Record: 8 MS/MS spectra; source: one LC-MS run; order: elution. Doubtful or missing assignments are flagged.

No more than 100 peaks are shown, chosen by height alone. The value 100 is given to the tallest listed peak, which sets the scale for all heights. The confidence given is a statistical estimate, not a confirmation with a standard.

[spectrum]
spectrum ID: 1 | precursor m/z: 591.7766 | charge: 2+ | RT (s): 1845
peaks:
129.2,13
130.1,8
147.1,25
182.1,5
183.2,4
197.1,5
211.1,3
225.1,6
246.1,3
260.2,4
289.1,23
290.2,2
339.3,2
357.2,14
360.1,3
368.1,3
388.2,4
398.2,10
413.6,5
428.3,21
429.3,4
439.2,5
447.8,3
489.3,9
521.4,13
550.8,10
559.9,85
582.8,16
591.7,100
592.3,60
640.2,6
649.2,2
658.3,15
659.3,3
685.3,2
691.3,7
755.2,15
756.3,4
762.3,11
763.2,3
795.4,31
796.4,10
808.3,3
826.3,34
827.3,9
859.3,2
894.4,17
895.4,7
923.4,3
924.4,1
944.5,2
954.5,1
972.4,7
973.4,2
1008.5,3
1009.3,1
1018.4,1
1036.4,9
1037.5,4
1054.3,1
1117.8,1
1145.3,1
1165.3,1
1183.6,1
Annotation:
  129.2 y1-H2O
  147.1 y1
  260.2 y2
  289.1 b2
  339.3 y3-H2O
  357.2 y3
  360.1 a3
  388.2 b3
  398.2 y7++
  413.6 b7++
  428.3 y4
  429.3 y4 M+1
  447.8 y8++
  521.4 y9++
  582.8 precursor-H2O++
  640.2 b5
  658.3 y6
  659.3 y6 M+1
  755.2 b6
  756.3 b6 M+1
  795.4 y7
  796.4 y7 M+1
  808.3 b7-H2O
  826.3 b7
  827.3 b7 M+1
  894.4 y8
  923.4 b8
  924.4 b8 M+1
  1008.5 a9
  1018.4 b9-H2O
  1036.4 b9
  1037.5 b9 M+1
Ranking:
#1 [+26.0157]-DM[+15.9949]VHDDAPLK, very likely

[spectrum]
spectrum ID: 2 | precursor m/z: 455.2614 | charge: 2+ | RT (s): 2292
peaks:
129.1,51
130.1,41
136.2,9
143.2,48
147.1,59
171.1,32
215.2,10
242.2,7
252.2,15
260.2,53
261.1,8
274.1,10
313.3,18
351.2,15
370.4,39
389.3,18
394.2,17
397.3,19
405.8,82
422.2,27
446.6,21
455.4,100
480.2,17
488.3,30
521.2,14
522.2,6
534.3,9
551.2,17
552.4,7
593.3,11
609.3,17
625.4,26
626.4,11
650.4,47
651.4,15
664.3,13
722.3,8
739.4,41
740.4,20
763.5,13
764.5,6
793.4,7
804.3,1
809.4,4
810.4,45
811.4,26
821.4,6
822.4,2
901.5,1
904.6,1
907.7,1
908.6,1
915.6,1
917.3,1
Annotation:
  129.1 y1-H2O
  143.2 a2
  147.1 y1
  171.1 b2
  242.2 y2-H2O
  260.2 y2
  313.3 y5++
  370.4 y6++
  389.3 y3
  394.2 a4
  405.8 y7++
  422.2 b4
  446.6 precursor-H2O++
  488.3 y4
  521.2 b5
  522.2 b5 M+1
  625.4 y5
  626.4 y5 M+1
  650.4 b6
  651.4 b6 M+1
  739.4 y6
  740.4 y6 M+1
  763.5 b7
  764.5 b7 M+1
  793.4 y7-NH3
  810.4 y7
  811.4 y7 M+1
Ranking:
#1 VANHVELK, near certain

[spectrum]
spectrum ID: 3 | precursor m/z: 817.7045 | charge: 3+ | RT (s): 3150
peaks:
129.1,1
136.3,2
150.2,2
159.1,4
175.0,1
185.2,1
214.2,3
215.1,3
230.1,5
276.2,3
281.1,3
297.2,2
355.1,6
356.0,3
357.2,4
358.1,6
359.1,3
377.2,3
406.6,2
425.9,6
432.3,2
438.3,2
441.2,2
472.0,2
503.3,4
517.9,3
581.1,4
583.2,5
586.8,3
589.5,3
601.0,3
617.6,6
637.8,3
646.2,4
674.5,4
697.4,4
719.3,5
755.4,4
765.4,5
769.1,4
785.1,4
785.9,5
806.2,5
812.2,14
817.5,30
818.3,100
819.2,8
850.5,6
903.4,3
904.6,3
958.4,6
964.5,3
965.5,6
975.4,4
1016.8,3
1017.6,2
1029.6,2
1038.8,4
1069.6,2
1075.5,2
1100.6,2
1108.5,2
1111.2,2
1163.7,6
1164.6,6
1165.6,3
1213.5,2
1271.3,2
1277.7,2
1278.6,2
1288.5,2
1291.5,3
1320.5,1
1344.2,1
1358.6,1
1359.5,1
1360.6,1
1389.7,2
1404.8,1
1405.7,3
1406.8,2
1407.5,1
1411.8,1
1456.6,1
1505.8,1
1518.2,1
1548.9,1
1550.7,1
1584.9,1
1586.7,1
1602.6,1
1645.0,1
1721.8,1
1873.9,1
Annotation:
  136.3 imm(Y)
  159.1 imm(W)
  175.0 y1
  214.2 b2
  377.2 b3
  425.9 y7++
  503.3 y4
  581.1 b9++
  646.2 y11++
  785.1 y19+++
  850.5 y7
  958.4 y16++
  964.5 y8
  975.4 b16++
  1038.8 b17++
  1075.5 y9-NH3
  1163.7 y10
  1164.6 y10 M+1
  1288.5 b10
  1291.5 y11
  1359.5 b11
  1360.6 b11 M+1
Ranking:
#1 [+42.0106]-GNYC[+57.0215]GHNEWQAQNPHIQSIR, likely

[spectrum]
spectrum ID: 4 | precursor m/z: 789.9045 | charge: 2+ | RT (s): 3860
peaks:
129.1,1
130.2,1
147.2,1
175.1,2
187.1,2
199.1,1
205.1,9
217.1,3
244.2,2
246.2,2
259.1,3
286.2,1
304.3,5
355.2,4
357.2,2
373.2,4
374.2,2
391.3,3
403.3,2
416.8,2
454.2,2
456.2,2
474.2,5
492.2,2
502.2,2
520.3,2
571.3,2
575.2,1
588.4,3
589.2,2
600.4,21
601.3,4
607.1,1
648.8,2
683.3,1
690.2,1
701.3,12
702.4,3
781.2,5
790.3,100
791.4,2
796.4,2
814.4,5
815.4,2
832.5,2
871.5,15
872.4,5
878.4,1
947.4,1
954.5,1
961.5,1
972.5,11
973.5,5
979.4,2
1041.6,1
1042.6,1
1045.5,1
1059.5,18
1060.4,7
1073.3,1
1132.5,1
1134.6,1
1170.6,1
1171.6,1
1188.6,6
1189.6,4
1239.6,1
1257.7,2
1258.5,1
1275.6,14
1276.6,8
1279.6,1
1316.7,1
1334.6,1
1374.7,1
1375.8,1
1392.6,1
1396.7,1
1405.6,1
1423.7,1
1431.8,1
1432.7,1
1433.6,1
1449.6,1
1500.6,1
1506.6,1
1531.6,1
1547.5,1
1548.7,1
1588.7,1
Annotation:
  129.1 y1-H2O
  147.2 y1
  187.1 b2-H2O
  205.1 b2
  246.2 y2
  286.2 b3-H2O
  304.3 b3
  357.2 y3-NH3
  373.2 b4-H2O
  374.2 y3
  391.3 b4
  492.2 a5
  502.2 b5-H2O
  520.3 b5
  600.4 y5
  601.3 y5 M+1
  607.1 b6
  683.3 y6-H2O
  690.2 b7-H2O
  701.3 y6
  702.4 y6 M+1
  781.2 precursor-H2O++
  796.4 y7-H2O
  814.4 y7
  815.4 y7 M+1
  871.5 y8
  872.4 y8 M+1
  878.4 b9
  954.5 y9-H2O
  961.5 b10-H2O
  972.5 y9
  973.5 y9 M+1
  979.4 b10
  1041.6 y10-H2O
  1059.5 y10
  1060.4 y10 M+1
  1170.6 y11-H2O
  1188.6 y11
  1189.6 y11 M+1
  1257.7 y12-H2O
  1258.5 y12-H2O M+1
  1275.6 y12
  1276.6 y12 M+1
  1374.7 y13
  1375.8 y13 M+1
  1431.8 y14
  1432.7 b14
  1433.6 b14 M+1
Ranking:
#1 FGVSESTGLTPEQVK, near certain

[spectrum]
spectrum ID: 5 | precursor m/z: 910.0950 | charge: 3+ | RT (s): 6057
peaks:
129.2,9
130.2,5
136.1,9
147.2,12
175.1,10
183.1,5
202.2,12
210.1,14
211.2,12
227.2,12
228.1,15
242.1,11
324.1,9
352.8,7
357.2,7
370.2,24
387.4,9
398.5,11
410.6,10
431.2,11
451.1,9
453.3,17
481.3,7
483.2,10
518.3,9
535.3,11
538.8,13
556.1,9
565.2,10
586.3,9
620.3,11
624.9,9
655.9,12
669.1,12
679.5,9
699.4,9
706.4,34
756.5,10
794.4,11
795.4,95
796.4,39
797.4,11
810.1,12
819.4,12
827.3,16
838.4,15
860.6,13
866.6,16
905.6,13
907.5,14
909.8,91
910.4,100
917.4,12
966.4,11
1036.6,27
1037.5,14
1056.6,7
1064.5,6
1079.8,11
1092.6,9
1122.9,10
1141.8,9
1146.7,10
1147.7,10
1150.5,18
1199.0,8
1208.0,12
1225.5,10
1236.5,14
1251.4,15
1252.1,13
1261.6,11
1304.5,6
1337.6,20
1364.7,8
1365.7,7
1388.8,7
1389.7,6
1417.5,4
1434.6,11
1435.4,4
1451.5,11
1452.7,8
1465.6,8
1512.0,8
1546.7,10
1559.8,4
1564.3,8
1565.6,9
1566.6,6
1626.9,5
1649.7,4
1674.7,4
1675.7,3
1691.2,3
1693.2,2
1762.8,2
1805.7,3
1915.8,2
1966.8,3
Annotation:
  129.2 y1-H2O
  136.1 imm(Y)
  147.2 y1
  210.1 b2-H2O
  228.1 b2
  242.1 y2-H2O
  398.5 y7++
  518.3 y5-NH3
  535.3 y5
  756.5 y13++
  795.4 y7
  796.4 y7 M+1
  1036.6 y9
  1037.5 y9 M+1
  1064.5 y18++
  1092.6 y19++
  1146.7 y10-H2O
  1150.5 y20++
  1208.0 y21++
  1251.4 y22++
  1364.7 y12
  1365.7 y12 M+1
  1434.6 b13-NH3
  1435.4 b13-NH3 M+1
  1451.5 b13
  1512.0 y13
  1546.7 b14-H2O
  1626.9 y14
  1674.7 b15-H2O
  1805.7 b16
  1915.8 b17-H2O
Ranking:
#1 [+42.0106]-ANSDDGTYVHDFSLQLQPYSTSLK, likely

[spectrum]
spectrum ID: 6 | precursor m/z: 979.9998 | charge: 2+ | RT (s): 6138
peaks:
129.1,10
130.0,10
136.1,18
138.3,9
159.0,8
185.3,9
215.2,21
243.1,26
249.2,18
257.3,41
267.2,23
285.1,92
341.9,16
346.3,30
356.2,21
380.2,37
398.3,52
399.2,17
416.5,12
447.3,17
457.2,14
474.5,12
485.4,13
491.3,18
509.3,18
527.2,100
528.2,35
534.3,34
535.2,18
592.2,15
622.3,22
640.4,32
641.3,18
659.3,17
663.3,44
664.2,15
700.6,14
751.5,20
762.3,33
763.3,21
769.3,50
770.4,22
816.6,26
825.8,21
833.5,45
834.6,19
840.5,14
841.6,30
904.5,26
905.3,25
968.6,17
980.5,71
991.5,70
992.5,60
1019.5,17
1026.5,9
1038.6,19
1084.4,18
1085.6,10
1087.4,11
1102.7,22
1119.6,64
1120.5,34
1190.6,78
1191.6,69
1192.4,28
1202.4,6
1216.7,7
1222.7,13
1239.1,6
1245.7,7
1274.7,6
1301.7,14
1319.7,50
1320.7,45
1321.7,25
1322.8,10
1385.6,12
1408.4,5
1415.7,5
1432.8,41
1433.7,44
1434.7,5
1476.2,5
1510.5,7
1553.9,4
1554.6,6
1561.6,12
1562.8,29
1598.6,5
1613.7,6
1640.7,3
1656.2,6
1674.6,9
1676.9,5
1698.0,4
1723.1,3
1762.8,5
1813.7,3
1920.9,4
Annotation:
  129.1 y1-H2O
  257.3 a2
  267.2 b2-H2O
  285.1 b2
  346.3 y4
  380.2 b3-H2O
  398.3 b3
  399.2 b3 M+1
  447.3 y5
  509.3 b4-H2O
  527.2 b4
  528.2 b4 M+1
  534.3 y6
  622.3 b5-H2O
  640.4 b5
  641.3 b5 M+1
  663.3 y7
  664.2 y7 M+1
  751.5 b6-H2O
  762.3 y8
  763.3 y8 M+1
  769.3 b6
  770.4 b6 M+1
  833.5 y9
  834.6 y9 M+1
  840.5 b7
  904.5 y10
  968.6 b8
  991.5 y11
  1038.6 b9-NH3
  1119.6 y12
  1120.5 y12 M+1
  1190.6 y13
  1191.6 y13 M+1
  1301.7 y14-H2O
  1319.7 y14
  1320.7 y14 M+1
  1415.7 y15-NH3
  1432.8 y15
  1433.7 y15 M+1
  1613.7 b15
Ranking:
#1 [+42.0106]-ELLELEAQSAAVESTGAAK, likely

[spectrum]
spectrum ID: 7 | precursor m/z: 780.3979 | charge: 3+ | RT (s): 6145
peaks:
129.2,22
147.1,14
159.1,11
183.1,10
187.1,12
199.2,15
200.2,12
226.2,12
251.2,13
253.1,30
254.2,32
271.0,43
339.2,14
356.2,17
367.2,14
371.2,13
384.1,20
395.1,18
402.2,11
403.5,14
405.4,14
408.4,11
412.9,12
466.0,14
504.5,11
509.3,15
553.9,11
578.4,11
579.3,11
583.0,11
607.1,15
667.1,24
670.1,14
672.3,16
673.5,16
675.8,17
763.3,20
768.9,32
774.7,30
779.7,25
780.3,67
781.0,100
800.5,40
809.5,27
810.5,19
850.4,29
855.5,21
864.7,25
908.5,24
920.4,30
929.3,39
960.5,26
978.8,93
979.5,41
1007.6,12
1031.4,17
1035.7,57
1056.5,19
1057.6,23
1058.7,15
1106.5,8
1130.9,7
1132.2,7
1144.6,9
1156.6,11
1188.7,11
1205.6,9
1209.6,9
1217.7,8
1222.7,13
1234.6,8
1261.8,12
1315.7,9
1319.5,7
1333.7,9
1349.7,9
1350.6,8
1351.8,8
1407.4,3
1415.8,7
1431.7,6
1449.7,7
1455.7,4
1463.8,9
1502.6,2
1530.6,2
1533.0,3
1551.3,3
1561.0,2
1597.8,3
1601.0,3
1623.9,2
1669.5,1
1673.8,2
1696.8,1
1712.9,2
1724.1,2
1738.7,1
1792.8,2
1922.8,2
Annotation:
  129.2 a1 or y1-H2O
  147.1 y1
  253.1 b2-H2O
  254.2 b2-NH3
  271.0 b2
  356.2 a3
  367.2 b3-NH3
  384.1 b3
  405.4 y6++
  408.4 y3
  504.5 y8++
  509.3 y4
  553.9 y9++
  667.1 b11++
  672.3 y5
  675.8 y11++
  774.7 precursor-H2O+++
  800.5 y13++
  809.5 y6
  855.5 y14-H2O++
  864.7 y14++
  908.5 y7
  929.3 y15++
  978.8 y16++
  1007.6 y8
  1106.5 y9
  1349.7 y11
  1350.6 y11 M+1
  1431.7 b12
  1530.6 b13
Ranking:
#1 [+42.0106]-NNLVEQHIQDVVVHYTFNK, toss-up

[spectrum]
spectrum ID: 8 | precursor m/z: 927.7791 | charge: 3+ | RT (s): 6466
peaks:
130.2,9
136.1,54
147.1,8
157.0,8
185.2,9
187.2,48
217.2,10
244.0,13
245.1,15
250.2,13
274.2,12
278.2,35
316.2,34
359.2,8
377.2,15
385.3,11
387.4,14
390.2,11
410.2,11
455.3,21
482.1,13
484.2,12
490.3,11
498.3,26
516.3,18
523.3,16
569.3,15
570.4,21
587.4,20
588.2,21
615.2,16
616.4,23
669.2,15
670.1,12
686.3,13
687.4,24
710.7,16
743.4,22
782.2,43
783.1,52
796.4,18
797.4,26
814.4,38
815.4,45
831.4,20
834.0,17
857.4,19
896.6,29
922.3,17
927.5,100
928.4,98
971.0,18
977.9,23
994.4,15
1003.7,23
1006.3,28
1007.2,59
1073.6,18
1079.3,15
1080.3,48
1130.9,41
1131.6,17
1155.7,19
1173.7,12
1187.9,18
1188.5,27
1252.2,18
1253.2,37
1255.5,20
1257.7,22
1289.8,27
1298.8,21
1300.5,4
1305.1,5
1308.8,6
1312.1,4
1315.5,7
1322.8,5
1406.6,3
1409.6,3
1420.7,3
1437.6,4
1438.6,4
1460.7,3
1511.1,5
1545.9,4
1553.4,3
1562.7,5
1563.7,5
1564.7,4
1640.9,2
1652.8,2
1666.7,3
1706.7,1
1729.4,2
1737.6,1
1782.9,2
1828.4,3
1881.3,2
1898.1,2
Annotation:
  130.2 y1-NH3
  136.1 imm(Y)
  147.1 y1
  250.2 a2
  278.2 y2 or b2
  359.2 y3-H2O
  377.2 y3
  390.2 b3-NH3
  490.3 y4
  782.2 y13++
  831.4 y14++
  857.4 b14++
  922.3 b15++
  977.9 y16++
  1006.3 y17++
  1079.3 y18++
  1187.9 y20++
  1252.2 b21++ or y21++
  1315.5 b11
  1545.9 y13-NH3
  1562.7 y13
  1563.7 y13 M+1
Ranking:
#1 YNEDTFGYEVPIREEGDYILVMK as its M+1 isotope, very likely

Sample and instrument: Sampled organism(s): Danio rerio. Experimental condition: material: extracellular vesicles. Peptides were generated by digestion with trypsin. The instrument was LTQ Orbitrap, and the fragmentation method was HCD. Fragment m/z values are accurate only to about 0.5.